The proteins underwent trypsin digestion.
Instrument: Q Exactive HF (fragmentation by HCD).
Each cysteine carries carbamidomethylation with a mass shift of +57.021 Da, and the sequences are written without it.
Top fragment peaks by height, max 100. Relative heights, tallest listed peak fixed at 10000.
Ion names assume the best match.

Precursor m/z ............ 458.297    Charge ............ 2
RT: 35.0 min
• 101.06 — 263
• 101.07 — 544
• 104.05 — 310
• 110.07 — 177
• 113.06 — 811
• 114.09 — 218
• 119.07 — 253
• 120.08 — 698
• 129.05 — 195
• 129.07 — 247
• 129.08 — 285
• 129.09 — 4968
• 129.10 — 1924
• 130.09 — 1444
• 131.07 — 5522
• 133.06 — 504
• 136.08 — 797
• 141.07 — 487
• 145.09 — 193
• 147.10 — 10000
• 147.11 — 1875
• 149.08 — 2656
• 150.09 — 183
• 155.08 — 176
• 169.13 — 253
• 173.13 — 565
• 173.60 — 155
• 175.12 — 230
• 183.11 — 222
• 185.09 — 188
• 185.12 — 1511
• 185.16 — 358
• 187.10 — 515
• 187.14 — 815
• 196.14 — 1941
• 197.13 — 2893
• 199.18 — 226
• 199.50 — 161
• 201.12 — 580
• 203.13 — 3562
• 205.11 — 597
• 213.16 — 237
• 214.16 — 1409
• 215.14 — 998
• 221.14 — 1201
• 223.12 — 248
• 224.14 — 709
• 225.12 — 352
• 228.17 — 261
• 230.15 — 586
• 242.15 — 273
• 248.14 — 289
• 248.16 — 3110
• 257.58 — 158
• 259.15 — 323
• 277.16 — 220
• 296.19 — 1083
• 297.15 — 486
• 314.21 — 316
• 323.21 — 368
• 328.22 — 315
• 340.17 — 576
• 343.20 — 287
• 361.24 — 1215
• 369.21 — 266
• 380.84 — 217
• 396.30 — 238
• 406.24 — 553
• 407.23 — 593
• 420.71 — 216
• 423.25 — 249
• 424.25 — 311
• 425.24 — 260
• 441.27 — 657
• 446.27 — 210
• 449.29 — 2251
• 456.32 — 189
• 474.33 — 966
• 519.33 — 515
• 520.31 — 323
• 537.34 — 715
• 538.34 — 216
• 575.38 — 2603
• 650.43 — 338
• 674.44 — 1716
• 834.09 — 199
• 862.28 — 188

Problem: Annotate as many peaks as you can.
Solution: y(1) at 147.11, y(2) at 248.16, y(3) at 361.24, y(4) at 474.33, y(5) at 575.38, y(6) at 674.44, b(2) at 242.15, y(1)-H2O at 129.10, y(1)-NH3 at 130.09, y(2)-H2O at 230.15, y(4)-H2O at 456.32, b(2)-H2O at 224.14, b(2)-NH3 at 225.12, b(3)-H2O at 323.21, b(4)-NH3 at 425.24, b(5)-H2O at 537.34, b(6)-H2O at 650.43, a(1) at 101.07, a(2) at 214.16, parent-H2O++ at 449.29, internal-LVT-H2O at 296.19, internal-LVT at 314.21, internal-TLL at 328.22

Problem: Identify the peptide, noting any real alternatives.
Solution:
1. QLVTLLTK, 99%

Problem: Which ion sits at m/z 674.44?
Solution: Assignment for m/z 674.44: y(6), i.e. the last 6 residues (VTLLTK), charge 1+.